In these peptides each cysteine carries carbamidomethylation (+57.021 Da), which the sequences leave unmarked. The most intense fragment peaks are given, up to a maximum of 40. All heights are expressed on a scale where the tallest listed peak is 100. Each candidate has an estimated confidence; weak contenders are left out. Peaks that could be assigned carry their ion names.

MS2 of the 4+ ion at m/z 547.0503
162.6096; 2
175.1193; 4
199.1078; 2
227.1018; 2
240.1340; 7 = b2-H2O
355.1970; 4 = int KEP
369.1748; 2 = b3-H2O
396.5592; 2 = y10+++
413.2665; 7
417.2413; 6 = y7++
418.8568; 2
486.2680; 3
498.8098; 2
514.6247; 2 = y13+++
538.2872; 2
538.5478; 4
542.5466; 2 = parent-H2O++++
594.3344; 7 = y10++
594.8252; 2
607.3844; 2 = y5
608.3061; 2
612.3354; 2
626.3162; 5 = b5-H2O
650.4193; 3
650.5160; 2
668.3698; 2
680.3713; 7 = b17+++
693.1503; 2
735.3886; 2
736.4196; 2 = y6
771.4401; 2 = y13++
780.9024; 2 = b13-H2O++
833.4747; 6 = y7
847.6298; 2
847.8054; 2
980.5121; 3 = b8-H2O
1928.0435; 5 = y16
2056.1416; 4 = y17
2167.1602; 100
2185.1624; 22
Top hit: EKEKEPEKPEKPEILSFK
Estimated probability: 90%
PTMs: none
Precursor error: +2.0 ppm
Share of listed intensity explained: 30%
Bonds covered: 8 of 17
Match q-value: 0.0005
Precursor neutral mass: 2184.172 Da
Order taken from the database: E3-E5, P6-K8, P9-K11, I14-F17

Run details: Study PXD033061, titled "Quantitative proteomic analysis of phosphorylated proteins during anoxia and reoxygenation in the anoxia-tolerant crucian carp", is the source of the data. Organism: Carassius carassius. Proteolytic enzyme: trypsin. The measurements were made on Q Exactive.